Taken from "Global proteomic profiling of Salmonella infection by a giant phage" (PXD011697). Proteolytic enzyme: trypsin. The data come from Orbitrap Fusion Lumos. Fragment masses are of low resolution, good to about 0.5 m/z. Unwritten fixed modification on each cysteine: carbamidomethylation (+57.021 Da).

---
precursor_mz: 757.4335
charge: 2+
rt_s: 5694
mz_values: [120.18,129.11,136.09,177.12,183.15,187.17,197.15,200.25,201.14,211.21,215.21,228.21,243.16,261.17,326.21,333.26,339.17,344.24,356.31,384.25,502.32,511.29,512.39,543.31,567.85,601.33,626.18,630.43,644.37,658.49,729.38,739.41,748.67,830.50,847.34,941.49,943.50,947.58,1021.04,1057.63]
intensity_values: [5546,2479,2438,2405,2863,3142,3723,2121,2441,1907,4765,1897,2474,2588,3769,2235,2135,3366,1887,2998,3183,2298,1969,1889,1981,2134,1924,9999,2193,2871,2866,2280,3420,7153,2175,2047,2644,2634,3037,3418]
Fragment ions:
333.26 y2
630.43 y5
830.50 y7
943.50 y8
1057.63 y9
215.21 b2
344.24 b3
129.11 y1-18
197.15 b2-18
326.21 b3-18
187.17 a2
543.31 a5
748.67 precursor-18^2
Matches:
1) LTELNISIPSLWK (confidence 99%)
Molecular formula: C71H116N16O20; Calculated mass: 1512.8552 Da; Precursor mass error: -1.8 ppm; Intensity explained: 44%; Backbone bonds with an ion: 7 of 12; Measured neutral mass: 1512.852 Da; Order not fixed by the main ion series: L1-T2, S7-I8, P9-L11, W12-K13